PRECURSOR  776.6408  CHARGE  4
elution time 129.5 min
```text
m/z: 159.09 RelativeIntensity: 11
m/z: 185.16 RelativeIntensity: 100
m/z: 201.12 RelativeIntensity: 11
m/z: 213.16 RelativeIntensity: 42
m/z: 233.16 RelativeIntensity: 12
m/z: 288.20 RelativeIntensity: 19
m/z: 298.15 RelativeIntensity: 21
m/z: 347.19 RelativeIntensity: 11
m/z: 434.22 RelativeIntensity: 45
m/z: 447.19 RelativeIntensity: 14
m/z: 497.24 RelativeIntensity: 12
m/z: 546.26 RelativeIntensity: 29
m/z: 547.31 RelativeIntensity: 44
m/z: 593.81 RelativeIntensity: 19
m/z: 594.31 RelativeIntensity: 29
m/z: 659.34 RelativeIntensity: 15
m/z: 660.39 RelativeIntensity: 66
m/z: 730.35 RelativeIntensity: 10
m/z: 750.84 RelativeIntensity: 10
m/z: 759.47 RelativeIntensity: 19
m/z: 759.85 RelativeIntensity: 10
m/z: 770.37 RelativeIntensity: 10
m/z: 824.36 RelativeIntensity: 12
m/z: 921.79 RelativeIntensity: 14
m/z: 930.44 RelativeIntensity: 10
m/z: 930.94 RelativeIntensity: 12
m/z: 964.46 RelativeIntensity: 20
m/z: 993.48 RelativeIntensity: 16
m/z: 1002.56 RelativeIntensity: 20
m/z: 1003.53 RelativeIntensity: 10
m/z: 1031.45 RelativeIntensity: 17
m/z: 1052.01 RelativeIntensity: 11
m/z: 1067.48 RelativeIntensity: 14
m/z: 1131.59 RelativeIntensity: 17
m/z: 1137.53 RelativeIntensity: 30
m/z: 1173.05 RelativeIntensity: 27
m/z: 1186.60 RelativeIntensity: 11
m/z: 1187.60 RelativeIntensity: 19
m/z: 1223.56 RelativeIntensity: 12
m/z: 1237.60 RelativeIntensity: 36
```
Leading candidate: LVETENEMNHLPHPAFIEGDAVLISAEK (0.90)
Chemical formula: C137H215N35O45S
Explained intensity: 55%
Protein match: GTPase HflX (hflX, O67743)
Position in protein: 321-348
Protein's organism: Aquifex aeolicus
Matched peaks:
```text
m/z: 159.09 RelativeIntensity: 11 id: unassigned
m/z: 185.16 RelativeIntensity: 100 id: a(2)
m/z: 201.12 RelativeIntensity: 11 id: int IS
m/z: 213.16 RelativeIntensity: 42 id: b(2)
m/z: 233.16 RelativeIntensity: 12 id: unassigned
m/z: 288.20 RelativeIntensity: 19 id: unassigned
m/z: 298.15 RelativeIntensity: 21 id: unassigned
m/z: 347.19 RelativeIntensity: 11 id: y(3)
m/z: 434.22 RelativeIntensity: 45 id: y(4)
m/z: 447.19 RelativeIntensity: 14 id: unassigned
m/z: 497.24 RelativeIntensity: 12 id: unassigned
m/z: 546.26 RelativeIntensity: 29 id: unassigned
m/z: 547.31 RelativeIntensity: 44 id: y(5)
m/z: 593.81 RelativeIntensity: 19 id: unassigned
m/z: 594.31 RelativeIntensity: 29 id: unassigned
m/z: 659.34 RelativeIntensity: 15 id: unassigned
m/z: 660.39 RelativeIntensity: 66 id: y(6)
m/z: 730.35 RelativeIntensity: 10 id: unassigned
m/z: 750.84 RelativeIntensity: 10 id: unassigned
m/z: 759.47 RelativeIntensity: 19 id: y(7)
m/z: 759.85 RelativeIntensity: 10 id: unassigned
m/z: 770.37 RelativeIntensity: 10 id: unassigned
m/z: 824.36 RelativeIntensity: 12 id: unassigned
m/z: 921.79 RelativeIntensity: 14 id: unassigned
m/z: 930.44 RelativeIntensity: 10 id: b(16)^2
m/z: 930.94 RelativeIntensity: 12 id: b(16)^2 13C
m/z: 964.46 RelativeIntensity: 20 id: y(26)^3
m/z: 993.48 RelativeIntensity: 16 id: unassigned
m/z: 1002.56 RelativeIntensity: 20 id: y(10)
m/z: 1003.53 RelativeIntensity: 10 id: unassigned
m/z: 1031.45 RelativeIntensity: 17 id: unassigned
m/z: 1052.01 RelativeIntensity: 11 id: unassigned
m/z: 1067.48 RelativeIntensity: 14 id: unassigned
m/z: 1131.59 RelativeIntensity: 17 id: y(11)
m/z: 1137.53 RelativeIntensity: 30 id: b(20)^2
m/z: 1173.05 RelativeIntensity: 27 id: b(21)^2
m/z: 1186.60 RelativeIntensity: 11 id: unassigned
m/z: 1187.60 RelativeIntensity: 19 id: unassigned
m/z: 1223.56 RelativeIntensity: 12 id: unassigned
m/z: 1237.60 RelativeIntensity: 36 id: unassigned
```

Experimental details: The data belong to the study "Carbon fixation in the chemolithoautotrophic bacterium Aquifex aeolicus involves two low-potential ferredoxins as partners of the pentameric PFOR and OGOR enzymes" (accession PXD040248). Taxonomy: Aquifex aeolicus. Conditions of this sample: strain: VF5; material: cells; medium: SME mineral medium with thiosulfate under H2/CO2; time: late exponential phase; extract: total protein extract (5% SDS), S-Trap digestion. Cleaved with trypsin. Fragmentation by HCD; spectra measured on Q Exactive.